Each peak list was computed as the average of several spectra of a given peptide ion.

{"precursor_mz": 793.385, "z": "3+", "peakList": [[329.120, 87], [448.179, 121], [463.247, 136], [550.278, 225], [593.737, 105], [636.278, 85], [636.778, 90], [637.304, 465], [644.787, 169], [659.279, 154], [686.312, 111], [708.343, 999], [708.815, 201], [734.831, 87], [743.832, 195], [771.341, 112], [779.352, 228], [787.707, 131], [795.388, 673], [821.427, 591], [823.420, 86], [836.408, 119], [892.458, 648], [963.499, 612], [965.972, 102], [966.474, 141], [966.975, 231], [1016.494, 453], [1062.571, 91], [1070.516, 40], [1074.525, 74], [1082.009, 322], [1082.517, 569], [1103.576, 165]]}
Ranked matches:
* NTMTFNNAHDGLVAALASSSATGK	good, 90%
Mods: none
Molecular formula: C99H160N30O36S
Matched intensity: 76%
Bond coverage: 11 of 23
Labelled peaks:
329.120: b3-H2O
448.179: b4
463.247: y5
550.278: y6
593.737: b11-NH3++
637.304: y7
708.343: y8
734.831: b14-H2O++
743.832: b14++
779.352: b15++
787.707: prec-NH3+++
821.427: y9
892.458: y10
963.499: y11
965.972: y20++
966.474: y20++ isotope
966.975: y20++ 2nd isotope
1016.494: y21++
1062.571: y12
1082.009: y22++
1082.517: y22++ isotope

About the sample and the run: The sample under study is from Zea mays. Fragmentation was done with CID.